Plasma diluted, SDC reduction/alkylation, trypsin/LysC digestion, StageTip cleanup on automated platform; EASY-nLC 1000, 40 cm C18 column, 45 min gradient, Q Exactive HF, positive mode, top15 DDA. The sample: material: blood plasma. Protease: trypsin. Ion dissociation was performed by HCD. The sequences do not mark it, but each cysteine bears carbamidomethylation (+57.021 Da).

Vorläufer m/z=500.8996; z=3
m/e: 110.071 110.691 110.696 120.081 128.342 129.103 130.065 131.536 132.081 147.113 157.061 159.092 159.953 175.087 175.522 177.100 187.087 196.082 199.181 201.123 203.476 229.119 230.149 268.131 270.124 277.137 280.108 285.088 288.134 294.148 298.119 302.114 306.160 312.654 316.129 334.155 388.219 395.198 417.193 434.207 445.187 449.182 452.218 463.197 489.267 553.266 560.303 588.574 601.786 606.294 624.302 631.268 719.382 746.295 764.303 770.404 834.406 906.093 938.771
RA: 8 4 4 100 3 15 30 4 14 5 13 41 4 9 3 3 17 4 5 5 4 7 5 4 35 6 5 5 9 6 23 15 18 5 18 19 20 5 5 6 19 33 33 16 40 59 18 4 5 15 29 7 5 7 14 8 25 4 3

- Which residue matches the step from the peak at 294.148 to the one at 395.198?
  Observed difference: 101.050. Matching residue: threonine (T). Residue mass: 101.048.

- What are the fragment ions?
  y1 +K (147.113), y2 +M(+15.99) (294.148), y3 +T (395.198), y4 +G (452.218), y5 +T (553.266), y5 2+ (277.137), y6 +A (624.302), y6 2+ (312.654), b2 +EW (316.129), b3 +F (463.197), b5 +WD (764.303), y1-H2O (129.103), y2-CH4SO (230.149), y4-CH4SO (388.219), y4-H2O (434.207), y5-CH4SO (489.267), y5-H2O 2+ (268.131), y6-CH4SO (560.303), y6-H2O (606.294), y7-H2O (719.382), y8-H2O (834.406), b2-H2O (298.119), b3-H2O (445.187), b4-H2O (631.268), b5-H2O (746.295), a2 (288.134), int. DL-CO (201.123), int. DL (229.119), int. WD (302.114), int. WF-CO (306.160), int. WF (334.155), int. FWD (449.182), imm F (120.081), imm W (159.092)

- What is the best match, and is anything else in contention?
    EWFWDLATGTM(+15.99)K (99%)

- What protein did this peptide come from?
  Hemopexin (HPX, P02790), residues 167 to 178.